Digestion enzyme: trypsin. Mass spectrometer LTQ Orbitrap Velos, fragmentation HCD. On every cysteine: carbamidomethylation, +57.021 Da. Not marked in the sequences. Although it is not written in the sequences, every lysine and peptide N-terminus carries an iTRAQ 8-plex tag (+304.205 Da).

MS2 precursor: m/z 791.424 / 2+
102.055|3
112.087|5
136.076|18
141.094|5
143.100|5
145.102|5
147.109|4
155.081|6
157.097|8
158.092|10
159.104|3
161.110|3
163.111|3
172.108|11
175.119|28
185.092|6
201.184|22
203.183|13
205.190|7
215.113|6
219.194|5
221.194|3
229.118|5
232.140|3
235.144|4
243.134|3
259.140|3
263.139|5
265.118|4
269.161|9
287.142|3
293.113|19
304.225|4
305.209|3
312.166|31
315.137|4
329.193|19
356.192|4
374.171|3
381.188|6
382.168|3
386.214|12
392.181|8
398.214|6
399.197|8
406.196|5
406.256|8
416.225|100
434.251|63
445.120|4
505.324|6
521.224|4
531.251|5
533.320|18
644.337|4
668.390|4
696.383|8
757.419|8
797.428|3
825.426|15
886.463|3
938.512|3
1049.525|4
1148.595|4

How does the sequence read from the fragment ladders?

With m/z 791.424 and charge 2+, the precursor has a neutral mass of 1580.833 Da.

y ions: C-terminus first, starting mass water plus a proton (19.018):
y1 175.119: +156.101 = R
y2 232.140: +57.021 = G
y3 329.193: +97.053 = P
y4 416.225: +87.032 = S
y5 531.251: +115.026 = D
y6 644.337: +113.086 = L/I
y7 757.419: +113.082 = L/I
y8 886.463: +129.044 = E
y9 1049.525: +163.062 = Y
y10 1148.595: +99.070 = V
Difference between MH+ and the last y ion: 433.25 = E with the terminal +304.21

b ladder, starting at 1.007 for a proton, read from the N-terminus:
b1 434.251: +433.244 = E with the terminal +304.21
b2 533.320: +99.069 = V
b3 696.383: +163.063 = Y
b4 825.426: +129.043 = E
b5 938.512: +113.086 = L/I

Assigned peptide EVYELLDSPGR, theoretical mass 1580.835 Da. The mass differences alone cannot distinguish L from I.

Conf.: 99%
Peak assignments: 102.055 imm E | 112.087 imm R-NH3 | 136.076 imm Y | 155.081 PG internal | 157.097 SP-CO internal | 158.092 y1-NH3 | 175.119 y1 | 185.092 SP internal | 215.113 y2-NH3 | 229.118 LD internal | 232.140 y2 | 235.144 VY-CO internal | 243.134 EL internal | 263.139 VY internal | 265.118 YE-CO internal | 293.113 YE internal | 305.209 whole tag | 312.166 y3-NH3 | 329.193 y3 | 374.171 VYE-H2O internal | 392.181 VYE internal | 398.214 y4-H2O | 399.197 y4-NH3 | 406.196 YEL internal | 406.256 a1 | 416.225 y4 | 434.251 b1 | 505.324 a2 | 531.251 y5 | 533.320 b2 | 644.337 y6 | 668.390 a3 | 696.383 b3 | 757.419 y7 | 797.428 a4 | 825.426 b4 | 886.463 y8 | 938.512 b5 | 1049.525 y9 | 1148.595 y10